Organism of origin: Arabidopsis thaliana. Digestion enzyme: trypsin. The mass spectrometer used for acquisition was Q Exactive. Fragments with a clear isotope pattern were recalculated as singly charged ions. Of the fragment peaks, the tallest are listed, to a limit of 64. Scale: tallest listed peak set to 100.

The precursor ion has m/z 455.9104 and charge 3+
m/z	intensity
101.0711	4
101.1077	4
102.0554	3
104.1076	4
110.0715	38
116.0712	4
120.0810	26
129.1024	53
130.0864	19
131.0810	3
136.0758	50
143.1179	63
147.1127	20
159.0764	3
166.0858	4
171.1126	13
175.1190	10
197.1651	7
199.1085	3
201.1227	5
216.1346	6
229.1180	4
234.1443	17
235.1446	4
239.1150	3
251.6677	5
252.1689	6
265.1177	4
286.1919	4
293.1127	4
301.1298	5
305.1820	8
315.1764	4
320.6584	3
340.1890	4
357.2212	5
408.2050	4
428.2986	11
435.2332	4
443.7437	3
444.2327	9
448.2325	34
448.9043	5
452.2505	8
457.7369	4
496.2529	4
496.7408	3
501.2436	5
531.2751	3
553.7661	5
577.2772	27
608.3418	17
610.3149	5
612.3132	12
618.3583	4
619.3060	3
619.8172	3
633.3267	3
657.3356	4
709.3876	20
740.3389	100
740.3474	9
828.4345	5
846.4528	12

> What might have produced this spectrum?
KIDYHTGVFASK
Confidence in the match: 99%
Competing matches: none found

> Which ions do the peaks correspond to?
y1	147.1127
y2	234.1443
y3	305.1820
y4	452.2505
y6	608.3418
y7	709.3876
y8	846.4528
y11++	619.3060
b5	657.3356
b7++	408.2050
b8++	457.7369
b9++	531.2751
b11++	610.3149
y1-H2O	129.1024
y1-NH3	130.0864
y2-H2O	216.1346
y8-H2O	828.4345
y9-H2O++	496.2529
y9-NH3++	496.7408
y10-H2O++	553.7661
b3-NH3	340.1890
b5-NH3++	320.6584
a1	101.1077
Imm-H	110.0715
Imm-F	120.0810
Imm-Y	136.0758

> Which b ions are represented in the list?
b5, b7, b8, b9 and b11.